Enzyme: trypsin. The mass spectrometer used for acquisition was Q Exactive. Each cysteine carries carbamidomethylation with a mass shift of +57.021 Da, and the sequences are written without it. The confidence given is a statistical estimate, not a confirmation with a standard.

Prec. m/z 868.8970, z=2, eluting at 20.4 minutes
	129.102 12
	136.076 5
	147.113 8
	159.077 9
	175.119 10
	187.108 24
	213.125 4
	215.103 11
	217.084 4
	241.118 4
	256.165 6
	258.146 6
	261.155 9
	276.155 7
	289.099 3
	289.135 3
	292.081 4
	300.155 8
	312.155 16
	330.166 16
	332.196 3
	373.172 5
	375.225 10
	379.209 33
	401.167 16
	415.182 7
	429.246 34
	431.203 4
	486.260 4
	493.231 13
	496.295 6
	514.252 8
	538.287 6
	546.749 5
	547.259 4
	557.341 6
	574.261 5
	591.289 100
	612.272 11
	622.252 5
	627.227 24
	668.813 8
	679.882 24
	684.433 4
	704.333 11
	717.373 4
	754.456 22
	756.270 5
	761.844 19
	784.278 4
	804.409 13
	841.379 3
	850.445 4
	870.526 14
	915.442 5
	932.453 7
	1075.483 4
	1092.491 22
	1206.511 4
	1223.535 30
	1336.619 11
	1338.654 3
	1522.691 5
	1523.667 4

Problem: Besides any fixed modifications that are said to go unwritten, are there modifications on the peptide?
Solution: Negative.

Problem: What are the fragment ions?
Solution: 429.246 is y4 | 1223.535 is y10 | 187.108 is a2 | 1092.491 is y9 | 761.844 is y13²⁺ | 401.167 is b4 | 804.409 is y7 | 129.102 is y1-H2O | 1336.619 is y11 | 612.272 is y10²⁺ | 215.103 is b2 | 704.333 is y12²⁺ | 261.155 is y2 | 668.813 is y11²⁺ | 147.113 is y1 | 300.155 is DAI internal | 514.252 is b5 | 557.341 is y5 | 1522.691 is y13 | 546.749 is y9²⁺ | 373.172 is a4 | 915.442 is y8-NH3 | 717.373 is y6 | 1206.511 is y10-NH3 | 486.260 is a5 | 332.196 is y3

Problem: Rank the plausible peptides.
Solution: DVDAIMCQSCKPANK (confident, 99%)